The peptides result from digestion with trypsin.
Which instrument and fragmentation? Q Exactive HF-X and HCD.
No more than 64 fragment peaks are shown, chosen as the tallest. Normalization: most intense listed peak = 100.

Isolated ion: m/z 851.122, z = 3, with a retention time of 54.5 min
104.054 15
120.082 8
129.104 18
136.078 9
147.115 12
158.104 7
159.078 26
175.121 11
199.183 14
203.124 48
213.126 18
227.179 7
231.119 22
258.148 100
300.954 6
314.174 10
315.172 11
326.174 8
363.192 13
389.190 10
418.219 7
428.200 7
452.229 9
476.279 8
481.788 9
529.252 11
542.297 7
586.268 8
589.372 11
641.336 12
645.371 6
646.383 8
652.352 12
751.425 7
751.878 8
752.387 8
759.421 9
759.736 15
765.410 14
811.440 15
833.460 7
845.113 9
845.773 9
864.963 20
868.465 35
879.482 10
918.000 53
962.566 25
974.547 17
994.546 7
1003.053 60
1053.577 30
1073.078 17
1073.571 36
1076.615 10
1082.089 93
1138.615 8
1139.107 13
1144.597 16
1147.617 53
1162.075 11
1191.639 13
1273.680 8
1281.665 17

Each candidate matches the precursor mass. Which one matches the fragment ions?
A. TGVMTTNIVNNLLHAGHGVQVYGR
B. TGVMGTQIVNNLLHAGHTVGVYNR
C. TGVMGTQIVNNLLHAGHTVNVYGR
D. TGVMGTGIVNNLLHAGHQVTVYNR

Option D, TGVMGTGIVNNLLHAGHQVTVYNR. Count of matched b and y ions: 6 for A, 9 for B, 8 for C and 18 for D.

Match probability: 0.99
Matched peaks: 258.148 [b3], 1082.089 [y20++], 1003.053 [y18++], 1147.617 [y21++], 918.000 [y16++], 203.124 [internal VM-CO], 1073.571 [y20-NH3++], 868.465 [y15++], 1053.577 [y19++], 159.078 [b2], 231.119 [internal VM], 1281.665 [y11], 1073.078 [y20-H2O++], 974.547 [y17++], 1144.597 [y10], 104.054 [imm(M)], 811.440 [y14++], 765.410 [y21+++], 199.183 [internal LL-CO], 1139.107 [y21-NH3++], 641.336 [y11++], 652.352 [y5], 529.252 [b6-H2O], 175.121 [y1], 389.190 [b4], 879.482 [y7], 136.078 [imm(Y)], 845.113 [p-H2O+++], 452.229 [y3], 1138.615 [y21-H2O++], 586.268 [b7-H2O], 994.546 [y18-NH3++], 227.179 [internal LL], 751.425 [y6], 428.200 [b5-H2O]